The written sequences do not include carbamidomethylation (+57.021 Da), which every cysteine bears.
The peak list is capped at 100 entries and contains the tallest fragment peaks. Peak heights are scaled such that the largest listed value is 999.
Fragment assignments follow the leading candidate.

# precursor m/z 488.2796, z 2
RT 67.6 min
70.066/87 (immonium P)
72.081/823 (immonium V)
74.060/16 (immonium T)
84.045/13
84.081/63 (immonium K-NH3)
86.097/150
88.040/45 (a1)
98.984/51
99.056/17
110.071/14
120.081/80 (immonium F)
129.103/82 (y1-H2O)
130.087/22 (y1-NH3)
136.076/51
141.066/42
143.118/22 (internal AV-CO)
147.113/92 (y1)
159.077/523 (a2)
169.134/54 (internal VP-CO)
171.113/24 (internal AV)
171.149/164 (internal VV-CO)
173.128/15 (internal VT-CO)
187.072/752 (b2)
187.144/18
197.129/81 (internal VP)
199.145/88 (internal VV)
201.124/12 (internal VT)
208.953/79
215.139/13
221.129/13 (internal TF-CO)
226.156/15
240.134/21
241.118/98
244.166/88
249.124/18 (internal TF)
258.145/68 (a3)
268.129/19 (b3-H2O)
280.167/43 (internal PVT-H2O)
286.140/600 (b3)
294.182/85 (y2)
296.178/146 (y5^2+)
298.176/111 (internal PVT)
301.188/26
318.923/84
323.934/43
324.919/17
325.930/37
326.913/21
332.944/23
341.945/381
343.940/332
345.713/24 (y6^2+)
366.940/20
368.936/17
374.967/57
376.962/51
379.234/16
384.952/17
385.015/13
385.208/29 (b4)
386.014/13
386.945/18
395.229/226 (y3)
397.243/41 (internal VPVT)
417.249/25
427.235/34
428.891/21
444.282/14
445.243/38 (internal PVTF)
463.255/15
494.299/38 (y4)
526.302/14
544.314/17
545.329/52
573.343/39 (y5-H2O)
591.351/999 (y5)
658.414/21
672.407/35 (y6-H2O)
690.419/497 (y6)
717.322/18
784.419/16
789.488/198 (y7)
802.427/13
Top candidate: DAVVPVTFK (99%)
Chemical formula: C46H74N10O13 | Calculated mass: 974.5437 Da | Precursor mass error: +1.0 ppm | Share of listed intensity explained: 75% | Bond coverage: 7 of 8 | Neutral mass: 974.545 Da | Residues the ladder does not order: D1-A2

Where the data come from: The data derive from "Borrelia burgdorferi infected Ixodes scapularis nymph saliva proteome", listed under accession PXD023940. Experimental condition: organism: Ixodes scapularis; material: saliva. The proteins had been digested by trypsin. The spectra were recorded on Q Exactive.